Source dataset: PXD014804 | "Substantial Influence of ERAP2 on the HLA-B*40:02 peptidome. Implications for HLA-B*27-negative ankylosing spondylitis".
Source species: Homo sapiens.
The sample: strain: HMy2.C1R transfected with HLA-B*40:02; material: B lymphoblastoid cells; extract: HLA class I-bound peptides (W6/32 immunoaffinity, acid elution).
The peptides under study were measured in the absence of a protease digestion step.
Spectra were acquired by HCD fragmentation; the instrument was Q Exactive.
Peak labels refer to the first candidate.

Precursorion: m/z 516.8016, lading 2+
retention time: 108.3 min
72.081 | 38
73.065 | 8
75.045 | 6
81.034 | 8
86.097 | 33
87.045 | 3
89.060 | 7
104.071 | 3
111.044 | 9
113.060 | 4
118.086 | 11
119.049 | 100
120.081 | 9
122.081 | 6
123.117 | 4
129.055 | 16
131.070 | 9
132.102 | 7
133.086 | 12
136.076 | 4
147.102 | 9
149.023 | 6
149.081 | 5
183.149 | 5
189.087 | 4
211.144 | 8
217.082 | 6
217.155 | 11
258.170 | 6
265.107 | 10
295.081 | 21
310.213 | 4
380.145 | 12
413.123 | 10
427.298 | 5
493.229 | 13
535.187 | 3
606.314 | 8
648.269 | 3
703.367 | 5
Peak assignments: immonium V (72.081), immonium L/I (86.097), y1 (118.086), immonium Y (136.076), a2 (189.087), b2 (217.082), y2 (217.155), internal PIV (310.213), b3 (380.145), b4 (493.229), b5 (606.314), b6 (703.367)
Plausible peptides:
#1 SEYLIPIVV	0.99
Formula: C50H81N9O14; Cleavages seen: 7 of 8; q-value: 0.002; From protein: Putative serine/threonine-protein phosphatase 4 regulatory subunit 1-like (PPP4R1L, Q9P1A2); Species: Homo sapiens; Measured neutral mass: 1031.589 Da; Residues the ladder does not order: S1-E2